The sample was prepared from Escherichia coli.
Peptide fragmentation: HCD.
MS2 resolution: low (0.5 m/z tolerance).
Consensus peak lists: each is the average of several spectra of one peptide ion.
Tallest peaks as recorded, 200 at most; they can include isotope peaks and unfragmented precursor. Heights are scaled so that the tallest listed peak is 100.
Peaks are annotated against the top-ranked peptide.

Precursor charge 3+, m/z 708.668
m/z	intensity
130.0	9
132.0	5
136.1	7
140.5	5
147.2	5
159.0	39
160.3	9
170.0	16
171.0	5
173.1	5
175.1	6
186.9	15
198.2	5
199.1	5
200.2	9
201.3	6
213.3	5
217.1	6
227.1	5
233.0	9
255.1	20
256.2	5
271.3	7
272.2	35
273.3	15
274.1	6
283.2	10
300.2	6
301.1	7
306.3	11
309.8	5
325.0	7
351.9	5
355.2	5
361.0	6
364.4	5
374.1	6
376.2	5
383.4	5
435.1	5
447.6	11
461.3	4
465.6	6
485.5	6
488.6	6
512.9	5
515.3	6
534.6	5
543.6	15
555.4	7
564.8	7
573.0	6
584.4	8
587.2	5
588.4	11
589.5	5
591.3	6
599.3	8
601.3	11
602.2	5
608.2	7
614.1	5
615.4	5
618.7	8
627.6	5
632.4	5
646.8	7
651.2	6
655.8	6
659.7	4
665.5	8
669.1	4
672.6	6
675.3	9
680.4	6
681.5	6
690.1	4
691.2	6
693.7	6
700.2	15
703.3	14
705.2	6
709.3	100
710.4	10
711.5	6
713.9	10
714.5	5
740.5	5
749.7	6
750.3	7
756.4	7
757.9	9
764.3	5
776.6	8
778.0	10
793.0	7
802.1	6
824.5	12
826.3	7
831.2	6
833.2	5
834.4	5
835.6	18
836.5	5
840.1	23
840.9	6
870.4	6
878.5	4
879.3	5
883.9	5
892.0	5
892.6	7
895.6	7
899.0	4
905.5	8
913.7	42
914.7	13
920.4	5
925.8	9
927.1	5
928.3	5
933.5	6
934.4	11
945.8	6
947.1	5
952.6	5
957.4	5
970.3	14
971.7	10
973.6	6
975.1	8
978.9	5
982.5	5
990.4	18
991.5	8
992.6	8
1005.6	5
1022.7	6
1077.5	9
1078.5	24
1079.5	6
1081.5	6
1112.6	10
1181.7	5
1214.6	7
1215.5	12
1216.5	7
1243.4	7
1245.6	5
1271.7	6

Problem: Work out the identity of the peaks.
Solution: 175.1 y1+ +R, 588.4 y4+ +QVW, 703.3 y5+ +D, 834.4 y6+ +M, 933.5 y7+ +V, 990.4 y8+ +G, 1077.5 y9+ +S, 1214.6 y10+ +H, 757.9 y12++ +WN, 300.2 b2+ +WL, 272.2 a2+, 136.1 imm Y, 159.0 imm W, 589.5 y4+ iso1, 991.5 y8+ iso1

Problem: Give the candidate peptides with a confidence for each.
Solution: WLFYWNHSGVMDQVWR (0.99)